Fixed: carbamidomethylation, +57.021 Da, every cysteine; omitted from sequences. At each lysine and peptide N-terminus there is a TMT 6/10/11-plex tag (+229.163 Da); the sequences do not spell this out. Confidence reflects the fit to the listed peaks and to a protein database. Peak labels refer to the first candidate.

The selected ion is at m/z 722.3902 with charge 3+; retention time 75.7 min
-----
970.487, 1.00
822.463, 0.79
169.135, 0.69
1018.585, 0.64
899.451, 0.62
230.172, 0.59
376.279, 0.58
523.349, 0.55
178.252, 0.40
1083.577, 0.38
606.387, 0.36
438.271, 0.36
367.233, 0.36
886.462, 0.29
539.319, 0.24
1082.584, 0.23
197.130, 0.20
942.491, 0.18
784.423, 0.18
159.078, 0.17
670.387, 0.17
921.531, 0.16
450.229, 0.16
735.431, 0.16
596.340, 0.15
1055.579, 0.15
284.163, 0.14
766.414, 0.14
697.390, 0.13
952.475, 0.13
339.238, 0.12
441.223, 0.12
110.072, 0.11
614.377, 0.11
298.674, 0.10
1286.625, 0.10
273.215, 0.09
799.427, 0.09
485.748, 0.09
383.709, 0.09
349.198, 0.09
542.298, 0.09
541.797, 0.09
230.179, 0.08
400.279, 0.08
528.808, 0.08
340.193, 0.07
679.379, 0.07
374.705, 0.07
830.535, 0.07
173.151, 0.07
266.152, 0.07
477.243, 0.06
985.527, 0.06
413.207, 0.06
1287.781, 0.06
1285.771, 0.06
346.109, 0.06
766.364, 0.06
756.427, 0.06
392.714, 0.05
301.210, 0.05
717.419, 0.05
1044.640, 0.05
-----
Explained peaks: 110.072 (H immonium), 159.078 (internal TG), 169.135 (internal PV-CO), 197.130 (internal PV), 230.172 (whole tag), 266.152 (internal PVS-H2O), 284.163 (internal PVS), 298.674 (b4^2+), 339.238 (a1), 340.193 (b5-H2O^2+), 349.198 (b5^2+), 367.233 (b1), 376.279 (y1), 383.709 (b6-H2O^2+), 392.714 (b6^2+), 413.207 (internal PVSE), 438.271 (b2), 441.223 (b7-H2O^2+), 450.229 (b7^2+), 485.748 (b8^2+), 523.349 (y2), 539.319 (b3), 541.797 (y7^2+), 542.298 (y7^2+ iso1), 596.340 (b4), 606.387 (y3-CH4SO), 670.387 (y3), 679.379 (b5-H2O), 697.390 (b5), 735.431 (y4-CH4SO), 756.427 (a6), 766.414 (b6-H2O), 784.423 (b6), 799.427 (y4), 822.463 (y5-CH4SO), 886.462 (y5), 899.451 (b7), 921.531 (y6-CH4SO), 942.491 (a8), 952.475 (b8-H2O), 970.487 (b8), 985.527 (y6), 1018.585 (y7-CH4SO), 1055.579 (a9), 1082.584 (y7), 1083.577 (b9)
What it could be:
  HATGTSN[Deamidated]AIPVSEM[Oxidation]FK [0.99]
Molecular formula: C89[13C]8H155N21[15N]2O30S
Theoretical neutral mass: 2164.1240 Da
Error: +11.4 ppm
Explained intensity: 88%
Backbone bonds with an ion: 15 of 15
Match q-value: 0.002
Protein: ABC transporter substrate-binding protein (Dhaf_1947, B8FR72)
Species: Desulfitobacterium hafniense

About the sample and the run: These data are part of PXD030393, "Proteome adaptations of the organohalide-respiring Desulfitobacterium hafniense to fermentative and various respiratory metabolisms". Origin (species): Desulfitobacterium hafniense DCB-2. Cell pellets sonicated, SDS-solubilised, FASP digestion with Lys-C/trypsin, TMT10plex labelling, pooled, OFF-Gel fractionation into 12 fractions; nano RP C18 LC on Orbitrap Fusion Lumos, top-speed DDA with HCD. Sample conditions: strain: DCB-2; material: cells; extract: OFF-Gel peptide fraction; fraction: 04. The digest was prepared with trypsin. The fragmentation method was HCD, and the measurements were made on Orbitrap Fusion Lumos.